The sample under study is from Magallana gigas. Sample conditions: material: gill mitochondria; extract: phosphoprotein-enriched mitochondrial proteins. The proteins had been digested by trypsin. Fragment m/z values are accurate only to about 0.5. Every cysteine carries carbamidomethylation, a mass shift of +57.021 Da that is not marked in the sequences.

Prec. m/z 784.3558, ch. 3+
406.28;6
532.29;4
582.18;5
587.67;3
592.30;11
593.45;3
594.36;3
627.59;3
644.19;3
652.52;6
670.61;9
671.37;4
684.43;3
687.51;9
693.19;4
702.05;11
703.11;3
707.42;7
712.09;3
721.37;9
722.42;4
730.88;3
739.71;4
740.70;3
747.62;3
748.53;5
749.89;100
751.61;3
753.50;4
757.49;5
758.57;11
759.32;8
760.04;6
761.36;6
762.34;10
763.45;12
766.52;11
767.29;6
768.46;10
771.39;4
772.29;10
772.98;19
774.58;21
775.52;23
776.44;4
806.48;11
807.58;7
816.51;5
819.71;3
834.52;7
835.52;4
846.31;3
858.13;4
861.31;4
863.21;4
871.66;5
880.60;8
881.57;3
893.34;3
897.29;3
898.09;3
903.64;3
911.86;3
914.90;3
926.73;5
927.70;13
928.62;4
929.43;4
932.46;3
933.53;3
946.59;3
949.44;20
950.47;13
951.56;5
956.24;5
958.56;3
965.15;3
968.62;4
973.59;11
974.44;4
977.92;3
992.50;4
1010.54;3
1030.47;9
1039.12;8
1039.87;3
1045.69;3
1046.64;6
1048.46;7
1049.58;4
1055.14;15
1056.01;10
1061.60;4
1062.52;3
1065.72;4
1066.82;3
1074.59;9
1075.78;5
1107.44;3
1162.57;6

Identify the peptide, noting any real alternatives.
NKPASEM(ox)PSTDEVDLEWMAGK
How sure: very strong
Other possibilities: nothing close

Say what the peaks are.
y4 at 406.28, y5 at 592.30, y5 iso1 at 593.45, b13²⁺ at 702.05, y6 at 721.37, y6 iso1 at 722.42, b7 at 774.58, y7 at 834.52, y7 iso1 at 835.52, b16²⁺ at 880.60, y16²⁺ at 927.70, y8 at 949.44, y8 iso1 at 950.47, b9 at 958.56, b17²⁺ at 973.59, y9 at 1048.46, y9 iso1 at 1049.58, y19²⁺ at 1055.14, b19²⁺ at 1074.59

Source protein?
Sema domain-containing protein (A0A8W8LTF4), residues 1504 to 1524; it is shared, with other genes numbering 1.

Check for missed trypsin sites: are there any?
Missed cleavages: none.

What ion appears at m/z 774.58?
The peak at m/z 774.58 is the ion b7, which here means the first 7 residues (NKPASEM), charge 1+.

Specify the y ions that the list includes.
y4, y5, y6, y7, y8, y9, y16 and y19.